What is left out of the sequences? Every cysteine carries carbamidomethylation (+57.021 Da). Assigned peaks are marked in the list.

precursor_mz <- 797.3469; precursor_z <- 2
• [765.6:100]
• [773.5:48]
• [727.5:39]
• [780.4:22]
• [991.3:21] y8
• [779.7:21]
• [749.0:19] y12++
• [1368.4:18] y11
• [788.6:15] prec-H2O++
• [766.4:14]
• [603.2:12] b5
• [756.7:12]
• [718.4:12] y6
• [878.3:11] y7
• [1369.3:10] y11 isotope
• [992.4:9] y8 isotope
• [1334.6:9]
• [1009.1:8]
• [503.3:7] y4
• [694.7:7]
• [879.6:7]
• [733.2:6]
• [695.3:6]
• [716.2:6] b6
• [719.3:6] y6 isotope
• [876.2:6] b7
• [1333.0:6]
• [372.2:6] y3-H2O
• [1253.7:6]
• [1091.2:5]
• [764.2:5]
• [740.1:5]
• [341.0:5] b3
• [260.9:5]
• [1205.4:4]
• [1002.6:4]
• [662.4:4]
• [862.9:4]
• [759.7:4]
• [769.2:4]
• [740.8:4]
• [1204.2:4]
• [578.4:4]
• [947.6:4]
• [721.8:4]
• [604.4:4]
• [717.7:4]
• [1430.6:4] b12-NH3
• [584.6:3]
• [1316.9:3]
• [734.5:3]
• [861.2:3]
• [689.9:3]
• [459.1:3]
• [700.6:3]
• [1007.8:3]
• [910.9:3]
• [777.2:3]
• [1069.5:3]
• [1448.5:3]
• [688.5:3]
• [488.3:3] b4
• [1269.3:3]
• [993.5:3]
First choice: PQDM[+15.9949]DLCSQLENK 0.99
Intensity explained: 29% | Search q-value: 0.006 | From protein: Probable helicase senataxin (Setx, A2AKX3) | Protein's organism: Mus musculus | Peptide ends: one end was not made by the enzyme | Order not shown by the fragments: S8-Q9, L10-K13

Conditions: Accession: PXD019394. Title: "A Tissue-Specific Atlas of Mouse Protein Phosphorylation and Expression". Sampled organism(s): Mus musculus. Sample conditions: run type: fraction series; material: testis; extract: phosphopeptides, SCX-IMAC enrichment; fraction: 2. The protease used was trypsin. Measured on LTQ Orbitrap (CID). The fragment scans are low resolution (about ±0.5 m/z).